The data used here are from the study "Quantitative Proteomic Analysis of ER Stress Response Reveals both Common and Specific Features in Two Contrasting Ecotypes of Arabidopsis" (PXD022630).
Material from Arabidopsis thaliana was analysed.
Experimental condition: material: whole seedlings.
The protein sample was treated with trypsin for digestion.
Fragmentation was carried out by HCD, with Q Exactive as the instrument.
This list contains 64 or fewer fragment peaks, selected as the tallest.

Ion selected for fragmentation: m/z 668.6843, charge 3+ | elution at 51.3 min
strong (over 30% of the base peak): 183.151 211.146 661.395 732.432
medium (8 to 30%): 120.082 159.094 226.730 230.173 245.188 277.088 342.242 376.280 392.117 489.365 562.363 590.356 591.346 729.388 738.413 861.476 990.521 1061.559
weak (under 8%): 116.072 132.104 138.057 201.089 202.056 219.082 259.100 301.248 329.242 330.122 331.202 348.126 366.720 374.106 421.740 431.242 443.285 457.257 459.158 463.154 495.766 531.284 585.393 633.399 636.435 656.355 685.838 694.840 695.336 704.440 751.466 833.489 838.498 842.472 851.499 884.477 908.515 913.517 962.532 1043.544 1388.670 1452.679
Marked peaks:
  132.104 y1 +L
  245.188 y2 +I
  342.242 y3 +P
  329.242 b1 +(tmt)-V
  443.285 b3 +GG
  590.356 b4 +F
  661.395 b5 +A
  732.432 b6 +A
  861.476 b7 +E
  990.521 b8 +E
  1061.559 b9 +A
  1452.679 b12 +M(ox)ED
  1043.544 b9-H2O
  1388.670 b12-CH4SO
  301.248 a1
  562.363 a4
  633.399 a5
  704.440 a6
  833.489 a7
  962.532 a8
  348.126 int EAM(ox)
  374.106 int M(ox)ED-H2O
  392.117 int M(ox)ED
  463.154 int AM(ox)ED
  120.082 imm(F)
  230.173 tag ion
Match: (tmt)-VGGFAAEEAM(ox)EDPIPIL
Confidence: 99%
Theoretical neutral mass: 2003.0124 Da | Error: +9.3 ppm | Precursor neutral mass: 2003.031 Da | Stretches of unproven order: M10-D12, P13-I14
Probable second peptide in the scan: (tmt)-VFDFLGEQSDFLK(tmt), charge 3, m/z 668.38; its peaks: y1 376.280, y2 489.365, b3 591.346, y3 636.435, b4 738.413, y4 751.466, y5 838.498, b5 851.499, b6 908.515